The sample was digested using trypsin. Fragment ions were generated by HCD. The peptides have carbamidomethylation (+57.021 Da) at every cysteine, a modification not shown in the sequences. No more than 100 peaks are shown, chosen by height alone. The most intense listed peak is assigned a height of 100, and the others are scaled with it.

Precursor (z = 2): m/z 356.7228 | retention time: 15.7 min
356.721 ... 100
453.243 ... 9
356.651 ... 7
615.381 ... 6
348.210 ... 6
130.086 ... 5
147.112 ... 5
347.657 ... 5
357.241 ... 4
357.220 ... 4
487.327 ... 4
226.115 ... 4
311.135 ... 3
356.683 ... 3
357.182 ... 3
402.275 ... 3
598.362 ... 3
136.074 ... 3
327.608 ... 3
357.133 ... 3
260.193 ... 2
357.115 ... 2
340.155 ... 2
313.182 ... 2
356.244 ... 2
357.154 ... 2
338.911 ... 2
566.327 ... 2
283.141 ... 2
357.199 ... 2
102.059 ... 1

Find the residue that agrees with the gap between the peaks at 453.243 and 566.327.
The interval measures 113.084 and matches leucine or isoleucine (L/I), residue mass 113.084.

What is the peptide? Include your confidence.
1) PQGGILK | 0.99

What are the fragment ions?
mz,ion
147.112,y1
260.193,y2
487.327,y5
615.381,y6
226.115,b2
283.141,b3
340.155,b4
453.243,b5
566.327,b6
130.086,y1-NH3
598.362,y6-NH3
348.210,prec-NH3²⁺
356.721,prec²⁺

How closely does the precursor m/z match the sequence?
Theoretical m/z = 356.7212, thus error = +4.4 ppm.

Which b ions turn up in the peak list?
b2, b3, b4, b5 and b6.

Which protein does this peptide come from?
Isoform Beta-3 of Beta-chimaerin (CHN2, P52757-9), residues 37 to 43.

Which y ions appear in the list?
y1, y2, y5 and y6.